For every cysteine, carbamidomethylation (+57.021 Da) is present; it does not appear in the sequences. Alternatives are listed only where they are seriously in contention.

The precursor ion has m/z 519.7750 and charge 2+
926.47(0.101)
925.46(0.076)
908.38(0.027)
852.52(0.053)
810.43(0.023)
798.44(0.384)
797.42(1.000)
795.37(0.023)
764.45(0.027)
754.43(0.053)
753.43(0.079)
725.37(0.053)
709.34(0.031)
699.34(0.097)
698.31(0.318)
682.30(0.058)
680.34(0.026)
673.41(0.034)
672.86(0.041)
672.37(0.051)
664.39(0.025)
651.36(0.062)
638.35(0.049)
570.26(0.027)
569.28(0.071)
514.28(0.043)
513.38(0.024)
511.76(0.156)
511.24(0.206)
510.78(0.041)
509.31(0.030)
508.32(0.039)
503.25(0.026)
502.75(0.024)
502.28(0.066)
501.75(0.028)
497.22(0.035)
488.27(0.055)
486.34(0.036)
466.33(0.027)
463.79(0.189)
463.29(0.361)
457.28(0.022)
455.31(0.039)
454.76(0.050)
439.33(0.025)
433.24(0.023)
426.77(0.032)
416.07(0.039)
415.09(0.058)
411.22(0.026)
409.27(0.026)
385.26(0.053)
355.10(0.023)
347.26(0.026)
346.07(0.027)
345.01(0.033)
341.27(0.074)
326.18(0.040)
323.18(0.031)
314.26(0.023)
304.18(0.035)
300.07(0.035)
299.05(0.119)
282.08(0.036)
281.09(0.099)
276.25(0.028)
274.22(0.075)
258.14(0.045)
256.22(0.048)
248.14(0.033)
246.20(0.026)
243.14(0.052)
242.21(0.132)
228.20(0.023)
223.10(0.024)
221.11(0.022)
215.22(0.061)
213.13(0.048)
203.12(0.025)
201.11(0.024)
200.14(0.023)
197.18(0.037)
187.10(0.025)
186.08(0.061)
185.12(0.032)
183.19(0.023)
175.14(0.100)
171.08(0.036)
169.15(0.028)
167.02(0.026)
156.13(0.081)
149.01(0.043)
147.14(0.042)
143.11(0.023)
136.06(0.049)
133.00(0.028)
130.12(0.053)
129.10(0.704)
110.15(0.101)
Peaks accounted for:
ion	m/z
y(1)	175.14
y(2)	246.20
y(3)	409.27
y(4)	569.28
y(5)	698.31
y(6)	797.42
y(7)	925.46
y(7)^2	463.29
b(2)	242.21
b(3)	341.27
y(2)-H2O	228.20
y(5)-H2O	680.34
b(3)-H2O	323.18
precursor-NH3^2	511.76
imm(Y)	136.06
y(4) iso1	570.26
y(5) iso1	699.34
y(6) iso1	798.44
Top hit: IKVECYAR, near certain, 99%
Chemical formula: C45H75N13O13S | Precursor mass error: +2.5 ppm | Matched intensity: 40% | Taxon: Nitrosopumilus maritimus | Order not shown by the fragments: none

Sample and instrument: Sample species: Nitrosopumilus maritimus SCM1. Experimental condition: strain: SCM1; material: whole cells; medium: trace metal clean medium with 1 mM ammonia. For digestion, trypsin was used. Instrument | Orbitrap Fusion. Fragment masses are of low resolution, good to about 0.5 m/z.